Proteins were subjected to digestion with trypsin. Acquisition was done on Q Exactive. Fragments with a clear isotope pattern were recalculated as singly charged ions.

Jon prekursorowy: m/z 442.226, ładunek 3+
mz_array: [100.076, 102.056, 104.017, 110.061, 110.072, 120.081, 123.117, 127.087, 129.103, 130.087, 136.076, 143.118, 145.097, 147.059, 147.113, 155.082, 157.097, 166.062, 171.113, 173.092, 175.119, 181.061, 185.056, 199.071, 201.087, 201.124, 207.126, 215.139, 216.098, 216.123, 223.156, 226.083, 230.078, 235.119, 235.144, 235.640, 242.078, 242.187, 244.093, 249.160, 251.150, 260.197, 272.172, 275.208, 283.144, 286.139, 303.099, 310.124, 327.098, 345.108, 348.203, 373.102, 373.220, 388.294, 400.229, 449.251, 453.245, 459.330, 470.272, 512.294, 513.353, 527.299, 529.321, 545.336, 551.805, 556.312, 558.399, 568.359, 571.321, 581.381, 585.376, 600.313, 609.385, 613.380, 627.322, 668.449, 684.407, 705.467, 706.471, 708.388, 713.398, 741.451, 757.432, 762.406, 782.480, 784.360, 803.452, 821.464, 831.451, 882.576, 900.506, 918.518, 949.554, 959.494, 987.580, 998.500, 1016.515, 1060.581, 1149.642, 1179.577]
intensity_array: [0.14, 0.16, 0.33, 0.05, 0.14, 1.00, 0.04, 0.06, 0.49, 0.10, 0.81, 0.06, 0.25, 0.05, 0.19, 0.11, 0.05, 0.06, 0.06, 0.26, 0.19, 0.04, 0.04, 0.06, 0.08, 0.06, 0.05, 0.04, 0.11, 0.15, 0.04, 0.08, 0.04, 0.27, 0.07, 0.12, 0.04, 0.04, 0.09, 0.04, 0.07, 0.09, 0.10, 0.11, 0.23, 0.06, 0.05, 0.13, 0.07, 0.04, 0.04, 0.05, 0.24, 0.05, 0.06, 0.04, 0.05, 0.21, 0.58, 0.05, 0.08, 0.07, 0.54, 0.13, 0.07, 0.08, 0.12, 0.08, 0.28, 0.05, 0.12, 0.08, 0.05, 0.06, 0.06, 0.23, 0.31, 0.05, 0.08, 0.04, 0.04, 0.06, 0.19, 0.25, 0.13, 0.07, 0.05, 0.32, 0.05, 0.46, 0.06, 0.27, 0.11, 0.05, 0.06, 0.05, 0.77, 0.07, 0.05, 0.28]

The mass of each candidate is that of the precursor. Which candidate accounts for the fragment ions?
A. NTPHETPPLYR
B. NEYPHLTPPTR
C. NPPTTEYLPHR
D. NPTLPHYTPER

Option B, NEYPHLTPPTR. Ion matches (b and y): 2 for A, 9 for B, 2 for C and 1 for D.

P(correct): 0.99
Fragment annotation:
102.056 → imm E
110.072 → imm H
136.076 → imm Y
175.119 → y1
216.098 → a2
226.083 → b2-H2O
235.640 → y4++
244.093 → b2
348.203 → internal PHL
373.220 → y3
449.251 → internal PHLT
453.245 → y4-NH3
470.272 → y4
571.321 → y5
684.407 → y6
803.452 → y7-H2O
821.464 → y7
900.506 → y8-H2O
918.518 → y8